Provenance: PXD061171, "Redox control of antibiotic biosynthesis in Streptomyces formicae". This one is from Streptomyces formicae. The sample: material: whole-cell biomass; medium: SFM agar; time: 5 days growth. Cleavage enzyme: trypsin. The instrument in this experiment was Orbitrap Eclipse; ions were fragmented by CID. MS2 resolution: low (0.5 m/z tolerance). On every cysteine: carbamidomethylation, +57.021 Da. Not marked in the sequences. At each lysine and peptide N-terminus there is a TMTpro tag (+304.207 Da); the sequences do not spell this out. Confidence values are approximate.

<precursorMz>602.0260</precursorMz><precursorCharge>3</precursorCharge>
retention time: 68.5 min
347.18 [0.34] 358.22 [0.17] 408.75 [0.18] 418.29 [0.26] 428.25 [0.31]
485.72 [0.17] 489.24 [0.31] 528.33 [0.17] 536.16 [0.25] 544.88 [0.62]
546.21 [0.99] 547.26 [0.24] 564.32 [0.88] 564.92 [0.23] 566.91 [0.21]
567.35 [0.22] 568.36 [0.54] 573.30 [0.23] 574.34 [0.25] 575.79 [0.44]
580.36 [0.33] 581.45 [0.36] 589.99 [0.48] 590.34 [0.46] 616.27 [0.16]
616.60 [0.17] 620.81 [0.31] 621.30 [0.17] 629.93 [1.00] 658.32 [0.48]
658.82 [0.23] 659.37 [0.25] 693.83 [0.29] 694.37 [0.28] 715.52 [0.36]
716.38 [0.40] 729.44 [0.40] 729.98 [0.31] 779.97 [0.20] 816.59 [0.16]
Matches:
  VVIVTGGGTGIGAATAR | 99%
Chemical formula: C72[13C]7H139N21[15N]2O24
Theoretical neutral mass: 1803.0539 Da
Precursor mass error: +1.3 ppm
Backbone bonds with an ion: 10 of 16
Species: Streptomyces formicae
Observed mass: 1803.056 Da
Stretches of unproven order: V1-I3, G6-T9, A16-R17
Identified fragments:
y3 347.18
y4 418.29
y5 489.24
b9²⁺ 544.88
y6 546.21
y6 isotope 547.26
b10-H2O²⁺ 564.32
b10²⁺ 573.30
b3 616.27
b11²⁺ 629.93
b12²⁺ 658.32
y7 659.37
b13²⁺ 693.83
b4 715.52
y8 716.38
b14²⁺ 729.44
b15²⁺ 779.97
b5 816.59